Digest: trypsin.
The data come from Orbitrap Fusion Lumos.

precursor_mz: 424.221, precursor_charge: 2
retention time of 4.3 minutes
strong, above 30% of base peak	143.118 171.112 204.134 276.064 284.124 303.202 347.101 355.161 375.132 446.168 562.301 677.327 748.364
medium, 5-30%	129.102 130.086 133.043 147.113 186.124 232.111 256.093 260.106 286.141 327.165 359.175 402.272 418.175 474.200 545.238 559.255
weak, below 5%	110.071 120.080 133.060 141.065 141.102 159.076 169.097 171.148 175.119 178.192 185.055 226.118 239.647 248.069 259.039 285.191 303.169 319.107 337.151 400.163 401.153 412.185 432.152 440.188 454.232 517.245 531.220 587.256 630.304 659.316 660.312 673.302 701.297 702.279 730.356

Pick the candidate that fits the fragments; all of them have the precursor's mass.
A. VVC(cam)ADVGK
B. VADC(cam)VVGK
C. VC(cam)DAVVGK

The peptide is VADC(cam)VVGK (B). Series b and y, matched ions: 6 for A, 11 for B and 9 for C.

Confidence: secure
Annotated peaks: 748.36 y7 | 143.12 a2 | 677.33 y6 | 303.20 y3 | 204.13 y2 | 375.13 internal DC(cam)V | 347.10 internal ADC(cam) | 276.06 internal DC(cam) | 446.17 b4 | 171.11 b2 | 562.30 y5 | 129.10 y1-18 | 402.27 y4 | 147.11 y1 | 260.11 internal C(cam)V | 232.11 internal C(cam)V-28 | 545.24 b5 | 186.12 y2-18 | 418.18 a4 | 474.20 internal DC(cam)VV | 133.04 imm. C(cam) | 130.09 y1-17 | 359.18 internal C(cam)VV | 286.14 b3 | 517.25 a5 | 248.07 internal DC(cam)-28 | 285.19 y3-18 | 659.32 y6-18 | 730.36 y7-18